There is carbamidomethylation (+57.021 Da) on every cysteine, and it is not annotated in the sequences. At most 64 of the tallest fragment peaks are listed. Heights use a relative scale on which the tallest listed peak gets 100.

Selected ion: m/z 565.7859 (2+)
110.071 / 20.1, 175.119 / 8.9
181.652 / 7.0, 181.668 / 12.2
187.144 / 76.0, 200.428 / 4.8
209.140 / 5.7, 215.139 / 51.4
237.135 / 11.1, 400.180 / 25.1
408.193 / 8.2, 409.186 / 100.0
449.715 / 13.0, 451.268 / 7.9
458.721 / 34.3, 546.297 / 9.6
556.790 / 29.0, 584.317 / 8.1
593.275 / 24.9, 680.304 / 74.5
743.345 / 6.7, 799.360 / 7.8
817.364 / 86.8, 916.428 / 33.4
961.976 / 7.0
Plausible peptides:
* TLVHSGQCTK (confidence 0.99)
Modified residues: only the fixed ones
Formula: C46H79N15O16S
Calculated monoisotopic mass: 1129.5550 Da
Error: +2.0 ppm
Cleavages seen: 5 of 9
From protein: S-nitrosomycothiol reductase MscR (mscR, O53533)
Residues: 138-147
Neutral mass: 1129.557 Da
Fragment annotation: 409.186 y7++ | 817.364 y7 | 187.144 a2 | 680.304 y6 | 215.139 b2 | 458.721 y8++ | 916.428 y8 | 400.180 y7-H2O++ | 593.275 y5 | 110.071 immonium H | 449.715 y8-H2O++ | 237.135 internal-VH | 408.193 y3 | 451.268 b4 | 799.360 y7-H2O | 209.140 internal-VH-CO

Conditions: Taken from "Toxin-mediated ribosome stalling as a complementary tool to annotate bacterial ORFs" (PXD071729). The origin of the sample is Mycobacterium tuberculosis H37Rv. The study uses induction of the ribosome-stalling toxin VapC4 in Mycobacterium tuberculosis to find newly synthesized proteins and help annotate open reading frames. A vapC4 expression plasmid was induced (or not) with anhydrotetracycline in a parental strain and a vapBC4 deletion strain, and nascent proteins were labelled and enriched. Proteins were subjected to digestion with trypsin. Instrument used: Orbitrap Eclipse.